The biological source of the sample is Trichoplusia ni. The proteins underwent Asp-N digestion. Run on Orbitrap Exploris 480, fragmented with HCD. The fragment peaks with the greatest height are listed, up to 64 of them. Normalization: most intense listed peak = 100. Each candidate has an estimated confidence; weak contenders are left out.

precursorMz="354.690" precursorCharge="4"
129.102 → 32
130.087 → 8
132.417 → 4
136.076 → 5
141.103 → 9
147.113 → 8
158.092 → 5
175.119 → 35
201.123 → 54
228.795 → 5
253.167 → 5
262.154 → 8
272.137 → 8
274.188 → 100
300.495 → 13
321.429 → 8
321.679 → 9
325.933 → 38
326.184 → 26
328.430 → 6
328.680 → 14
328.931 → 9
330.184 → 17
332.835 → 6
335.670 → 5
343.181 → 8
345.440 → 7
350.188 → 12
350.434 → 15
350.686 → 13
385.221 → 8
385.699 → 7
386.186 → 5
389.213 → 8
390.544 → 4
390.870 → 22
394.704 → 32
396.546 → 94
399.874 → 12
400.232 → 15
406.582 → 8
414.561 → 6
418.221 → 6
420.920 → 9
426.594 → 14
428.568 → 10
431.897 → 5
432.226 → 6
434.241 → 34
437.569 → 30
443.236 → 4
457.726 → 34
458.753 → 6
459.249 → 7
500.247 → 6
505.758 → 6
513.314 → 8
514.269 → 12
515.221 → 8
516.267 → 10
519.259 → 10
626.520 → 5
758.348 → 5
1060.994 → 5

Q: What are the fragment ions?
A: y1 +R at 175.119; y2 +V at 274.188; y3 +D at 389.213; y5++ +RN at 330.184; y6++ +E at 394.704; y7++ +K at 458.753; y8++ +D at 516.267; y9+++ +R at 396.546; y10+++ +I at 434.241; y10++++ at 325.933; b3 +DIR at 385.221; b4 +D at 500.247; b8++ at 514.269; b8+++ at 343.181; y1-NH3 at 158.092; y6-H2O++ at 385.699; y6-NH3++ at 386.186; b8-NH3++ at 505.758; a2 at 201.123; p-H2O++++ at 350.188; p-NH3++++ at 350.434; internal-RD at 272.137; internal-RDK at 400.232; internal-IRDK at 513.314; internal-ERND at 515.221; y10++++ 13C at 326.184; p-NH3++++ 13C at 350.686

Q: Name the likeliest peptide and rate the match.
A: DIRDKERNDVR (high, 99%)